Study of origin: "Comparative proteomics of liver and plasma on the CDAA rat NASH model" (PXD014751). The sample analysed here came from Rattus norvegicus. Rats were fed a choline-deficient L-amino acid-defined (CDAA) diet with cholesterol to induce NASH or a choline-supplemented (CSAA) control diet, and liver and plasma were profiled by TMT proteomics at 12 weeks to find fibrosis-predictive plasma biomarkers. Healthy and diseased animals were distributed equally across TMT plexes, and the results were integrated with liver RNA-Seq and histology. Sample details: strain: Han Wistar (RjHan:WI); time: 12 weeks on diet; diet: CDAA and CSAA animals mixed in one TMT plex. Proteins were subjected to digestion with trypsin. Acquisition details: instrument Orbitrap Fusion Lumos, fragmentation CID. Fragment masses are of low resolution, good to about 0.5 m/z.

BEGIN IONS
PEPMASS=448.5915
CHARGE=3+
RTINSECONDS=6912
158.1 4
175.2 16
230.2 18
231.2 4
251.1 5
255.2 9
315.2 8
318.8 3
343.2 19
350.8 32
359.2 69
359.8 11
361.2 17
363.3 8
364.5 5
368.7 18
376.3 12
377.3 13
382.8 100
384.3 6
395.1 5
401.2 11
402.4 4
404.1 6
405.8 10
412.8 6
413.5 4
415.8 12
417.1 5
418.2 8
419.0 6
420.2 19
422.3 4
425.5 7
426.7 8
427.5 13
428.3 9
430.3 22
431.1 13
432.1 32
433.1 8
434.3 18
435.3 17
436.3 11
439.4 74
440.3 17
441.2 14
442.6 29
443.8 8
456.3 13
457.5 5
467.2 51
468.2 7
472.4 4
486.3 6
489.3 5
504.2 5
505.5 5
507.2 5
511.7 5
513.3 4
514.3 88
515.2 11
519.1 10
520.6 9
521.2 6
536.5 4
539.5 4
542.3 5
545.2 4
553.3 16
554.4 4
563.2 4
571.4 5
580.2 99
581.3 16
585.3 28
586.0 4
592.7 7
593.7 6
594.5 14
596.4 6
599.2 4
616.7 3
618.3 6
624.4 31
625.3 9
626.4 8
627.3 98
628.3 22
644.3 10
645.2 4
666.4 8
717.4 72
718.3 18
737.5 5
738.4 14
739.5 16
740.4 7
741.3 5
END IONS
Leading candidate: (tmt)-GNILHLYER (prob. 0.99)
Modifications: a TMT 6/10/11-plex tag on the N-terminus | Elemental formula: C58[13C]4H99N16[15N]O16 | Error: -2.5 ppm | Source protein: Pyruvate carboxylase, mitochondrial (Pc, P52873) | Residues: 255-263 | Taxon: Rattus norvegicus | Order taken from the database: G1-N2, Y7-E8
Assigned peaks: 175.2 y1 | 359.2 y5^2 | 382.8 b5^2 | 401.2 b2 | 415.8 y6^2 | 439.4 b6^2 | 442.6 parent-H2O^3 | 467.2 y3 | 468.2 y3+i | 486.3 a3 | 514.3 b3 | 515.2 b3+i | 580.2 y4 | 581.3 y4+i | 585.3 b8^2 | 627.3 b4 | 628.3 b4+i | 717.4 y5 | 718.3 y5+i